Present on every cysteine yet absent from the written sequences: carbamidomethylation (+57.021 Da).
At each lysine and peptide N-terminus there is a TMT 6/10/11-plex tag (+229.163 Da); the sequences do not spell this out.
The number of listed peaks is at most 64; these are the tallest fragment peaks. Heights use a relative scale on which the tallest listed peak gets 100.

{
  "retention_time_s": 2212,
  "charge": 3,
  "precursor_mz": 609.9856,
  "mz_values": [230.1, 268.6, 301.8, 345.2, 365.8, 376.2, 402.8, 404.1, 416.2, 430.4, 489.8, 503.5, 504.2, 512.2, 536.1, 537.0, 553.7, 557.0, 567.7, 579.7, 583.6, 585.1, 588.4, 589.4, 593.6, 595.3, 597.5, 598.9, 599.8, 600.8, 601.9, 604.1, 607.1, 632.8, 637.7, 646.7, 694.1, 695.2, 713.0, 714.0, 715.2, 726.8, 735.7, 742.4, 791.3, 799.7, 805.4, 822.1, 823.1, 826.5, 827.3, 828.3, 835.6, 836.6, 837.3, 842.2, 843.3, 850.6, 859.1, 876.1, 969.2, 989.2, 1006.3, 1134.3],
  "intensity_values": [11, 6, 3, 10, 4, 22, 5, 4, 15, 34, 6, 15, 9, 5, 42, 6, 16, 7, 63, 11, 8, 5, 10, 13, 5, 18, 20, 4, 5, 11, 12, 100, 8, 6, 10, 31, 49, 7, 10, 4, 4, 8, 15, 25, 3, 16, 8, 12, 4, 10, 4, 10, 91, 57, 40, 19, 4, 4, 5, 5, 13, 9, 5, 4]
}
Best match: DRTQEFQSACK (prob. 0.99)
Elemental formula: C71[13C]8H128N20[15N]2O25S
Calculated monoisotopic mass: 1826.9351 Da
Precursor mass error: -0.1 ppm
Cleavages seen: 7 of 10
Measured neutral mass: 1826.935 Da
Residues the ladder does not order: R2-E5
Matched peaks: 604.1 = p-H2O+++; 567.7 = b(7)++; 694.1 = y(4)+; 536.1 = y(2)+; 430.4 = b(5)++; 646.7 = b(9)++; 742.4 = y(10)++; 376.2 = y(1)+; 503.5 = b(6)++; 969.2 = y(6)+; 822.1 = y(5)+; 345.2 = b(1)+; 637.7 = b(9)-H2O++; 726.8 = b(10)++; 607.1 = y(3)+; 695.2 = y(4)+ iso1; 268.6 = y(2)++; 537.0 = y(2)+ iso1; 859.1 = b(5)+; 1006.3 = b(6)+; 585.1 = b(3)-NH3+; 1134.3 = b(7)+; 823.1 = y(5)+ iso1

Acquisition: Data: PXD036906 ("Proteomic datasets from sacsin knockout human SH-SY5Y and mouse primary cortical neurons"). The sample was taken from Mus musculus. Enzymatic digestion was performed using trypsin. Fragmentation used: CID. MS2 resolution: low (0.5 m/z tolerance).